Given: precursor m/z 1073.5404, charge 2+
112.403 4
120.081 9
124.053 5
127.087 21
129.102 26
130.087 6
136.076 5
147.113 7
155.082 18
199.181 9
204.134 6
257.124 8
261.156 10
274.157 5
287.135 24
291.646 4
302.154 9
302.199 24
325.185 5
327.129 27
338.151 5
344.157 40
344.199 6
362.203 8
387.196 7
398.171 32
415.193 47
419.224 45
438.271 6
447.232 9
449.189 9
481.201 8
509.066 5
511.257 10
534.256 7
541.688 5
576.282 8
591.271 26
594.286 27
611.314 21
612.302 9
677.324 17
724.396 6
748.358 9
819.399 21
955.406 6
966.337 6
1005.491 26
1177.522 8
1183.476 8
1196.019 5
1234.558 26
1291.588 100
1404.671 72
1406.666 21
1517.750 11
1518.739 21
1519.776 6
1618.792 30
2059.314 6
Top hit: DK[+43.0058]GAITIIGGGDSVAATEQSGR
Probability correct: 0.90
Modifications: carbamylation on K2
Formula: C87H148N28O35
Mass error: +0.0 ppm
Share of listed intensity explained: 57%
Backbone bonds with an ion: 15 of 21
Organism: Phaeodactylum tricornutum
Ions assigned:
112.403 4 ?
120.081 9 ?
124.053 5 ?
127.087 21 ?
129.102 26 ?
130.087 6 ?
136.076 5 ?
147.113 7 ?
155.082 18 ?
199.181 9 ?
204.134 6 ?
257.124 8 ?
261.156 10 ?
274.157 5 ?
287.135 24 b2
291.646 4 ?
302.154 9 ?
302.199 24 ?
325.185 5 ?
327.129 27 b3-NH3
338.151 5 ?
344.157 40 b3
344.199 6 ?
362.203 8 ?
387.196 7 a4
398.171 32 b4-NH3
415.193 47 b4
419.224 45 ?
438.271 6 ?
447.232 9 y4
449.189 9 ?
481.201 8 ?
509.066 5 ?
511.257 10 b5-NH3
534.256 7 ?
541.688 5 ?
576.282 8 y5
591.271 26 ?
594.286 27 ?
611.314 21 b6-H2O
612.302 9 b6-NH3
677.324 17 y6
724.396 6 b7-H2O
748.358 9 y7
819.399 21 y8
955.406 6 ?
966.337 6 ?
1005.491 26 y10
1177.522 8 y12
1183.476 8 ?
1196.019 5 ?
1234.558 26 y13
1291.588 100 y14
1404.671 72 y15
1406.666 21 ?
1517.750 11 y16
1518.739 21 ?
1519.776 6 ?
1618.792 30 y17
2059.314 6 ?

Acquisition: The analysed material came from Phaeodactylum tricornutum. Recorded for this sample: strain: Pt1 CCMP2561; material: cells; time: 7 days. The protein sample was treated with trypsin for digestion. Instrument and fragmentation method: Q Exactive HF, HCD.